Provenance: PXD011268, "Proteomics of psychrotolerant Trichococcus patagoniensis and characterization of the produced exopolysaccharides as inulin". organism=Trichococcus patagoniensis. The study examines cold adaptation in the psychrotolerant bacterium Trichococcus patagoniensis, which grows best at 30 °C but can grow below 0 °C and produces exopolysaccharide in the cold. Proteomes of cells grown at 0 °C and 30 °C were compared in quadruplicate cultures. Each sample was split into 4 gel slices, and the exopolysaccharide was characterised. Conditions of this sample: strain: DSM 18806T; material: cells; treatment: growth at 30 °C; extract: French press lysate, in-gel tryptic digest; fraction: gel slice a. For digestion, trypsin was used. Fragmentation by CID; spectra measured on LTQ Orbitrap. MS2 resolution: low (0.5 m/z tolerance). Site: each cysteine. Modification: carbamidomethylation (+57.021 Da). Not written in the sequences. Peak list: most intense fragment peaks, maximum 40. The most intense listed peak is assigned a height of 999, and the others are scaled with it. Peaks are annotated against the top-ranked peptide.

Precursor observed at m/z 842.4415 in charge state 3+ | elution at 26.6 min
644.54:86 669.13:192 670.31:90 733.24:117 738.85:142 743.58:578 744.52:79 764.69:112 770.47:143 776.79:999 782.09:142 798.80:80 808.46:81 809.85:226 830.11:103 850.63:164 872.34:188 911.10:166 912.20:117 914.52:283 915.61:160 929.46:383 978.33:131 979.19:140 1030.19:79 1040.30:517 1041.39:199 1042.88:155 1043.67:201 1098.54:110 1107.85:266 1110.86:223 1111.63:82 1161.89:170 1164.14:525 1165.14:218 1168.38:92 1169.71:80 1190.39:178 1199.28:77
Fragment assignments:
* 669.13 = y6
* 782.09 = y7 +I
* 911.10 = y8 +E
* 1040.30 = y9 +E
* 1168.38 = y10 +K
* 850.63 = y15++
* 914.52 = y16++ +K
* 978.33 = y17++ +K
* 1042.88 = y18++ +E
* 1107.85 = y19++ +E
* 1164.14 = y20++ +L
* 743.58 = b13++
* 872.34 = b15++ +EE
* 929.46 = b16++ +I
* 1110.86 = b19++ +SNY
* 1190.39 = b21++ +TG
* 670.31 = y6 isotope
* 912.20 = y8 isotope
* 1041.39 = y9 isotope
Peptide call: VVLEEKKPMMTAKEEISNYTGK
Conf.: very high, 99%
Formula: C110H185N27O36S2 | Monoisotopic mass: 2524.2917 Da | Matched intensity: 57% | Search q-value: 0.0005 | Species: Trichococcus patagoniensis | Order not fixed by the main ion series: P8-A12, S17-Y19, T20-G21